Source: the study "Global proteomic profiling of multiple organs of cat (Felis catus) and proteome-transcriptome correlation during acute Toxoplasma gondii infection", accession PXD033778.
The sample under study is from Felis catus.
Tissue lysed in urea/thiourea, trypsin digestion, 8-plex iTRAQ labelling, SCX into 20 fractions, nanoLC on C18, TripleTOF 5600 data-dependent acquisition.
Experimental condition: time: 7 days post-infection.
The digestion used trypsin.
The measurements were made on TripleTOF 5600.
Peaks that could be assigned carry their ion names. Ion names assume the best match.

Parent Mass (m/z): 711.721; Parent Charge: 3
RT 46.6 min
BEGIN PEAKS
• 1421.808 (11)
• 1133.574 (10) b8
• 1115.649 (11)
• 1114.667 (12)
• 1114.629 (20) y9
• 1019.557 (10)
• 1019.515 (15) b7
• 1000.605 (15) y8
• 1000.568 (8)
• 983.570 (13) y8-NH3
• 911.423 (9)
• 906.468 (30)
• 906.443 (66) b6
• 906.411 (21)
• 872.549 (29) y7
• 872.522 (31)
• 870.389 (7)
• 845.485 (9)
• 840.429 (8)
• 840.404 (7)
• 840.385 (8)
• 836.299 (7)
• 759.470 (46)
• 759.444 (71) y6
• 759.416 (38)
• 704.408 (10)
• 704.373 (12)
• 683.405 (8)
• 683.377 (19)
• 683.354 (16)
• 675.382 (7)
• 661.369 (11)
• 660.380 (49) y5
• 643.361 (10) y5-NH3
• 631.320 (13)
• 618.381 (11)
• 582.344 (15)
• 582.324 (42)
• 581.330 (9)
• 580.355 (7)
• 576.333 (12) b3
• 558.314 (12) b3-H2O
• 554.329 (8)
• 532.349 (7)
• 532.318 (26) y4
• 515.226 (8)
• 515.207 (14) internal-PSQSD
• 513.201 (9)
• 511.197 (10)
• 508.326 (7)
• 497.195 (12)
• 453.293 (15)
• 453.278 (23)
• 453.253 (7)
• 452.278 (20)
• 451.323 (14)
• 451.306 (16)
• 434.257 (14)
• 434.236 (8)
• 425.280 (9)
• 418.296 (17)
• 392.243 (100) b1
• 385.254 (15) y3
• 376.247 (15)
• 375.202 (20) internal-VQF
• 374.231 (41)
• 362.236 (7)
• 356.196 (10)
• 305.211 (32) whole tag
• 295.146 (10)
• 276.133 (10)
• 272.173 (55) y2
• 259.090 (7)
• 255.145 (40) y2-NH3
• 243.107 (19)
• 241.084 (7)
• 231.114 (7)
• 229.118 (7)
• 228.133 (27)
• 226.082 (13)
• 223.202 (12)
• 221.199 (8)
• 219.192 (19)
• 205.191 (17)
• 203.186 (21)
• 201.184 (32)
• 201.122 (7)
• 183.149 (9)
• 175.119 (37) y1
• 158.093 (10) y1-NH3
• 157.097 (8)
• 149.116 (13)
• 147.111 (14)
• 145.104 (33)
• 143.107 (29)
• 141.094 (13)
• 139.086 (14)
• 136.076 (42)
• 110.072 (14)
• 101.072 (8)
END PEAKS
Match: [iTRAQ8plex]-SPSQSDINQIVQFLPR
Probability correct: 99%
Theoretical neutral mass: 2132.1533 Da | Share of listed intensity explained: 37% | Bond coverage: 12 of 15 | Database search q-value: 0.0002 | From protein: Vitellogenin domain-containing protein (APOB, A0ABI7X5H2) | Order not shown by the fragments: P2-S3, Q4-D6